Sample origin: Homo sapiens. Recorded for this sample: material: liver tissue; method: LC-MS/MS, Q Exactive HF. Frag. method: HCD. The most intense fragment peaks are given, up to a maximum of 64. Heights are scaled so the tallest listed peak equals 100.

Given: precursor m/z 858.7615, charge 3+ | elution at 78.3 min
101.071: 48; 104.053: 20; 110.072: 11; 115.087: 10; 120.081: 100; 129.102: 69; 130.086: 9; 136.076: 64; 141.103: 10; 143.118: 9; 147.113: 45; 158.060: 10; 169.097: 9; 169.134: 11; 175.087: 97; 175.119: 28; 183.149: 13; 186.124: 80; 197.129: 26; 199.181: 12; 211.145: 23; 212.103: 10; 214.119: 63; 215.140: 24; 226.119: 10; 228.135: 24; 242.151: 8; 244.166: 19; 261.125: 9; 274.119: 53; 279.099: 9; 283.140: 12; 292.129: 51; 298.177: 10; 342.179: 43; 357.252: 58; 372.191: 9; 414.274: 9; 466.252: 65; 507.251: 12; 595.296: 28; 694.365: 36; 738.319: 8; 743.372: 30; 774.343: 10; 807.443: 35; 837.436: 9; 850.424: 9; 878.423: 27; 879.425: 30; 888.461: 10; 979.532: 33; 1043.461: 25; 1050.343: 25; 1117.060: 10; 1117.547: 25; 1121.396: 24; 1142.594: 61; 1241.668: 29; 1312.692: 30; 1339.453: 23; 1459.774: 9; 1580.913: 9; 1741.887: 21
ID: NVQPYSGSPANFAVYTALVEPHGR (99%)
Formula: C116H172N32O35
Monoisotopic mass: 2573.2663 Da
Matched intensity: 49%
Observed mass: 2573.263 Da
Order taken from the database: N1-V2, P4-S8, P9-N11, T16-A17, P21-G23
Fragment assignments:
175.119  y(1)
466.252  y(4)
595.296  y(5)
694.365  y(6)
807.443  y(7)
979.532  y(9)
1142.594  y(10)
1241.668  y(11)
1312.692  y(12)
1459.774  y(13)
1741.887  y(16)
1117.060  y(21)++
214.119  b(2)
342.179  b(3)
186.124  a(2)
141.103  internal PA-CO
169.097  internal PA
226.119  internal QP
228.135  internal VQ
261.125  internal PY
283.140  internal PAN
101.071  immonium Q
110.072  immonium H
120.081  immonium F
136.076  immonium Y